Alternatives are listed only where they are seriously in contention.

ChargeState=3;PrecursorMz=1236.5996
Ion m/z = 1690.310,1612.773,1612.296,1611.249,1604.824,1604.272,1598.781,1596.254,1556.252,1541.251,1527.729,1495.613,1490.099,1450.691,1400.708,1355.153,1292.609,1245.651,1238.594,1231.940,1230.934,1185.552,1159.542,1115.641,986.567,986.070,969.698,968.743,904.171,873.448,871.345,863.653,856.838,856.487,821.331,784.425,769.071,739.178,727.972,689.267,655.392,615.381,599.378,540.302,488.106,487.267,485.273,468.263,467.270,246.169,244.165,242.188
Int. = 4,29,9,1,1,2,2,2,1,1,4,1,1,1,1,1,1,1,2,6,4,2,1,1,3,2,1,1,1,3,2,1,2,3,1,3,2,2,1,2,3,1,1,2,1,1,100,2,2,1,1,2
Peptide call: IKPLGFTEEVEIILQFIC(cam)EC(cam)EC(cam)QSEGIPGSPK
Confidence: about even
Annotation: y5 = 485.273; b27^2 = 1612.296; precursor-NH3^3 = 1230.934; b17^2+i = 986.567; y8 = 784.425; y5-H2O = 467.270; b17^2 = 986.070; b2 = 242.188; y11 = 1159.542; y2 = 244.165; b22^2 = 1355.153; b5-H2O^2 = 246.169

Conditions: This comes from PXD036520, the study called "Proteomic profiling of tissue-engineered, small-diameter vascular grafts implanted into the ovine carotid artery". The biological material was derived from Ovis aries. Digestion enzyme: trypsin. MS/MS acquired on timsTOF Pro.